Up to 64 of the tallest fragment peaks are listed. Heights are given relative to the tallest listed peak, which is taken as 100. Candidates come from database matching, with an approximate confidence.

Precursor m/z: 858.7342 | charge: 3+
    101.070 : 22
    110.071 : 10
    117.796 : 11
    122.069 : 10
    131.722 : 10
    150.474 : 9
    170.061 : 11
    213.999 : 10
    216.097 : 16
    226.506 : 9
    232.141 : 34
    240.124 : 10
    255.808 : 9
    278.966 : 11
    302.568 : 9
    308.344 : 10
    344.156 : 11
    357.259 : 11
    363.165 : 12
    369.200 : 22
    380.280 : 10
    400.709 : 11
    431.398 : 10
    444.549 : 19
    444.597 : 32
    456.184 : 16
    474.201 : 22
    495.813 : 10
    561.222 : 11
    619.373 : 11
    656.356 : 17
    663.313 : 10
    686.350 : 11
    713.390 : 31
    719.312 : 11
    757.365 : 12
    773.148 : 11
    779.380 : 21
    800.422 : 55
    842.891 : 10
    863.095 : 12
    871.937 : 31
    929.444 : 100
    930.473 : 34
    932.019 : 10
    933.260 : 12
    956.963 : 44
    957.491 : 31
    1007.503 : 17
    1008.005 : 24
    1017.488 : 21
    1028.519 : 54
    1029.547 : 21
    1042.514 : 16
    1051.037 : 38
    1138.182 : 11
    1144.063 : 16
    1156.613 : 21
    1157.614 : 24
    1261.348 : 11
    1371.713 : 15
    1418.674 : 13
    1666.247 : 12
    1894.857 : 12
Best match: GSGSGQSTGLGQGESQQVESGSTVHGR 90%
Explained intensity: 37%
Bonds covered: 12 of 26
Taxon: Homo sapiens
Precursor neutral mass: 2573.181 Da
Order not fixed by the main ion series: G1-Q6, L10-Q12, G13-E14, S15-Q17, S20-G21, S22-V24, G26-R27
What each peak is: 232.14 y2, 369.20 y3, 656.36 y6, 400.71 y8^2, 929.44 y9, 1028.52 y10, 686.35 y13^2, 779.38 y15^2, 956.96 y19^2, 1007.50 y20^2, 474.20 b6, 561.22 b7, 719.31 b9, 456.18 b6-18, 101.07 Q immonium, 110.07 H immonium, 1008.01 y20^2 isotope

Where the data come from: The sample under study is from Homo sapiens. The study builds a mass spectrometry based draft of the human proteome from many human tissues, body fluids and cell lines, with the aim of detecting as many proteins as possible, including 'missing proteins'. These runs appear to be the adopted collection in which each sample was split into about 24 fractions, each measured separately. The fragmentation method was HCD.